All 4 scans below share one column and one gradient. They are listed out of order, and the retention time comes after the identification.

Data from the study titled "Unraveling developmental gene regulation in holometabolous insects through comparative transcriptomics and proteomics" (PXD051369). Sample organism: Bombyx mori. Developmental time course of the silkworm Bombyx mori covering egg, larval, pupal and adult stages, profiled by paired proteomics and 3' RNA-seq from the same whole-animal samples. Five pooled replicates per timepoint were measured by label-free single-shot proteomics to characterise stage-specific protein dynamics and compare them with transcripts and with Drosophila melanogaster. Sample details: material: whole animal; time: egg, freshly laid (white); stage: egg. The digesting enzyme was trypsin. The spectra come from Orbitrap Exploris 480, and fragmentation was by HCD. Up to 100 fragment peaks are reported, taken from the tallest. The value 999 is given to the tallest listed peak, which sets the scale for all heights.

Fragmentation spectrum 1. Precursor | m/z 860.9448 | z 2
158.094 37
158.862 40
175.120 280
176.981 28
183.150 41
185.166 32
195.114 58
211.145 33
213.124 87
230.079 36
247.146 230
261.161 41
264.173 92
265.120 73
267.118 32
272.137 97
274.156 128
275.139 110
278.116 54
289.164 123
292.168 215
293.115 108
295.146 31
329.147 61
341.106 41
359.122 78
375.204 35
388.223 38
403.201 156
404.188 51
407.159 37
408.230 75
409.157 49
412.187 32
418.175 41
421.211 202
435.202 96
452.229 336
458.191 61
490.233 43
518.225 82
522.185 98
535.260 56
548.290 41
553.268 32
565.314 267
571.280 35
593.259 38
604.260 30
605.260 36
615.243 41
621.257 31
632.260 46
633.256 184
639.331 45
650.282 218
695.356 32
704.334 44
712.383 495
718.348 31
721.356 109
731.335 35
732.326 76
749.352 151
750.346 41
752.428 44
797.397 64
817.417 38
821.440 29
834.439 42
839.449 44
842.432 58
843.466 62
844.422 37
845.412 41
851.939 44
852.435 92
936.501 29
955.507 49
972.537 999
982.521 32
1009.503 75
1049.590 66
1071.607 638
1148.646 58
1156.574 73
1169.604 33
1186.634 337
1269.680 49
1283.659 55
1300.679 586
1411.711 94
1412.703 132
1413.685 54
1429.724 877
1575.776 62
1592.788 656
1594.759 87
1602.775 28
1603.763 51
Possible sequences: {"KYENDVLFFIYNR": 0.99}
Assigned peaks: 972.537 is y7 | 1429.724 is y11 | 1592.788 is y12 | 1071.607 is y8 | 1300.679 is y10 | 712.383 is y5 | 1186.634 is y9 | 452.229 is y3 | 175.120 is y1 | 565.314 is y4 | 650.282 is b5 | 292.168 is b2 | 421.211 is b3 | 633.256 is b5-NH3 | 403.201 is b3-H2O | 749.352 is b6 | 1412.703 is y11-NH3 | 274.156 is b2-H2O | 289.164 is y2 | 275.139 is b2-NH3 | 721.356 is a6 | 293.115 is internal-YE | 522.185 is internal-YEND | 272.137 is y2-NH3 | 435.202 is y3-NH3 | 1411.711 is y11-H2O | 264.173 is a2 | 852.435 is p-NH3++ | 518.225 is b4-NH3 | 359.122 is internal-END | 732.326 is b6-NH3 | 408.230 is internal-LFF | 1009.503 is b8 | 265.120 is internal-YE-CO | 1156.574 is b9 | 458.191 is internal-ENDV | 329.147 is internal-NDV | 842.432 is y6-NH3 | 535.260 is b4 | 1283.659 is y10-NH3 | 278.116 is internal-YN | 404.188 is b3-NH3 | 955.507 is y7-NH3 | 851.939 is p-H2O++ | 261.161 is internal-LF | 845.412 is b7-NH3 | 548.290 is y4-NH3 | 407.159 is internal-YEN | 158.094 is y1-NH3 | 844.422 is b7-H2O | 230.079 is internal-ND | 731.335 is b6-H2O | 1169.604 is y9-NH3 | 695.356 is y5-NH3 | 295.146 is internal-FF
tR = 107.3 min

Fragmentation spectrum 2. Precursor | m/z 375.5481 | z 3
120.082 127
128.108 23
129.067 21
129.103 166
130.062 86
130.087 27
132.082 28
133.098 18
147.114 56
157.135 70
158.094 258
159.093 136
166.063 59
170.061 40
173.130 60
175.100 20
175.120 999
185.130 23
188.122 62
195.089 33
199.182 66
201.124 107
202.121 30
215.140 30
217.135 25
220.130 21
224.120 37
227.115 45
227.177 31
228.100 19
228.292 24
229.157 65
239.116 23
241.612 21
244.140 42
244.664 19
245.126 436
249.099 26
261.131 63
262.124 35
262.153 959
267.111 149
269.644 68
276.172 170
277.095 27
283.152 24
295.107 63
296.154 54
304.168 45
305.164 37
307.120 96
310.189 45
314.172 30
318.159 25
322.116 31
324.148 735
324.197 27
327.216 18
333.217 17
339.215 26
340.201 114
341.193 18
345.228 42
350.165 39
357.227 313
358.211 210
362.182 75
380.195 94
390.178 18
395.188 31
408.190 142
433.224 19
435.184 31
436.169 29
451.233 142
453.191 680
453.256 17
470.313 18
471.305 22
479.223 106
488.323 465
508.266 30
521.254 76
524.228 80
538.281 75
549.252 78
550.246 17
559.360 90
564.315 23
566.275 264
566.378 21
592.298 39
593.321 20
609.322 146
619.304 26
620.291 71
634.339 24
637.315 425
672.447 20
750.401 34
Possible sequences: {"WHELAILSR": 0.99}
Assigned peaks: 175.120 is y1 | 262.153 is y2 | 324.148 is b2 | 453.191 is b3 | 488.323 is y4 | 245.126 is y2-NH3 | 637.315 is b5 | 357.227 is y3-H2O | 566.275 is b4 | 158.094 is y1-NH3 | 358.211 is y3-NH3 | 267.111 is internal-HE | 609.322 is a5 | 451.233 is internal-HELA | 159.093 is W immonium | 201.124 is internal-LS | 380.195 is internal-HEL | 559.360 is y5 | 538.281 is a4 | 362.182 is internal-HEL-H2O | 157.135 is internal-LA-CO | 199.182 is internal-IL-CO | 188.122 is y3++ | 173.130 is internal-LS-CO | 296.154 is a2 | 244.140 is y2-H2O | 750.401 is b6 | 227.177 is internal-IL | 435.184 is b3-H2O | 314.172 is internal-ELA | 249.099 is internal-HE-H2O | 619.304 is b5-H2O | 185.130 is internal-LA | 239.116 is internal-HE-CO | 672.447 is y6 | 244.664 is y4++ | 470.313 is y4-H2O
tR = 77.7 min

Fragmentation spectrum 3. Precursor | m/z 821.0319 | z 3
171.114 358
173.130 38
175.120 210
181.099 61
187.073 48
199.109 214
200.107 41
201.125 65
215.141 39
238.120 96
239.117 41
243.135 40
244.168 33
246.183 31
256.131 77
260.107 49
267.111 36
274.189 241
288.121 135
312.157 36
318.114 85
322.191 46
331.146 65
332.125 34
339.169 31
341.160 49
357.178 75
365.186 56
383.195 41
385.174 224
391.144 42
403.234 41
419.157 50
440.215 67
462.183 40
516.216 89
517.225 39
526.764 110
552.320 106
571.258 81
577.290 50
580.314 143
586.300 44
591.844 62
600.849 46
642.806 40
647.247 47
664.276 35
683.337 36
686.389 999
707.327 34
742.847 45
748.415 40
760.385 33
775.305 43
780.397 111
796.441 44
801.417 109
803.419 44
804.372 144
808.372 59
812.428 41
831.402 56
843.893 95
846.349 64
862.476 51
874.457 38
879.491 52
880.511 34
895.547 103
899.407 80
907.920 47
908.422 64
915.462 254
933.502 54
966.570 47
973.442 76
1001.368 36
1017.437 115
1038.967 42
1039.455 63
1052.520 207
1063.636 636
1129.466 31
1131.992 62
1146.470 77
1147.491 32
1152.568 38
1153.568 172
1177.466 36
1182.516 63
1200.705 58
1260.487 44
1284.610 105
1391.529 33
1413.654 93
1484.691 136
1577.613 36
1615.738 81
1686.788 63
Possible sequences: {"PTGEMMQAMAEMTHNDPSVEVR": 0.99}
Assigned peaks: 686.389 is y6 | 171.114 is a2 | 915.462 is y8 | 274.189 is y2 | 385.174 is b4 | 199.109 is b2 | 175.120 is y1 | 1052.520 is y9 | 1153.568 is y10 | 1484.691 is y13 | 288.121 is internal-TGE | 526.764 is y9++ | 801.417 is y7 | 1284.610 is y11 | 238.120 is b3-H2O | 843.893 is y15++ | 1413.654 is y12 | 516.216 is b5 | 318.114 is internal-GEM | 1615.738 is y14 | 899.407 is y16-NH3++ | 256.131 is b3 | 973.442 is y17++ | 357.178 is a4 | 331.146 is internal-MQA | 846.349 is b8 | 908.422 is y16++ isotope | 1182.516 is y21++ | 1131.992 is y20++ | 181.099 is b2-H2O | 808.372 is y14++ | 577.290 is y10++ | 260.107 is internal-MQ | 187.073 is internal-GE | 907.920 is y16++ | 742.847 is y13++ | 1038.967 is y18++ | 403.234 is y3 | 239.117 is internal-TH | 642.806 is y11++ | 1177.466 is b11 | 707.327 is y12++
tR = 94.9 min

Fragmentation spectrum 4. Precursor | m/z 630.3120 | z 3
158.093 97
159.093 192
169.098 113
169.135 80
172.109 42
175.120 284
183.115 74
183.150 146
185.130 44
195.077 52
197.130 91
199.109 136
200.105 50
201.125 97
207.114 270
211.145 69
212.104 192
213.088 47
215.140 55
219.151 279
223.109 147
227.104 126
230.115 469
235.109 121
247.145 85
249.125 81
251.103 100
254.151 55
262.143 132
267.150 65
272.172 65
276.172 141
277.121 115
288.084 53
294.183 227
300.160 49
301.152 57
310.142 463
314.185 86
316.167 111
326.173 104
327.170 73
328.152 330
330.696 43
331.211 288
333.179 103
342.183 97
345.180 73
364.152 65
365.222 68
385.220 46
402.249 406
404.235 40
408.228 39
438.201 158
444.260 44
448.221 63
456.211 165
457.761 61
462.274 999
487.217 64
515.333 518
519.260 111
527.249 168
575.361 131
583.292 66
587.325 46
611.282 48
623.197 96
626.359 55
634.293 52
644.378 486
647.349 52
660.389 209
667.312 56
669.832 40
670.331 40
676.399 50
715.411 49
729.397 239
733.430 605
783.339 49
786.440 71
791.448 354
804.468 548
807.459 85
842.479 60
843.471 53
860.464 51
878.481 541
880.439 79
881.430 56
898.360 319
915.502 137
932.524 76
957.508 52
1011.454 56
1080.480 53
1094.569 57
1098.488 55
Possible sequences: {"FKGN[+0.9840]YGDDISFELAGVR": 0.95}
Assigned peaks: 878.481 is y8 | 515.333 is y5 | 644.378 is y6 | 402.249 is y4 | 791.448 is y7 | 898.360 is b8 | 331.211 is y3 | 175.120 is y1 | 276.172 is b2 | 316.167 is b3-NH3 | 158.093 is y1-NH3 | 314.185 is y3-NH3 | 583.292 is a5 | 364.152 is internal-SFE | 448.221 is b4 | 301.152 is internal-KGN[+0.9840] | 1011.454 is b9 | 1098.488 is b10 | 288.084 is internal-GDD | 1080.480 is b10-H2O | 860.464 is y8-H2O | 783.339 is b7 | 611.282 is b5 | 385.220 is y4-NH3
tR = 98.0 min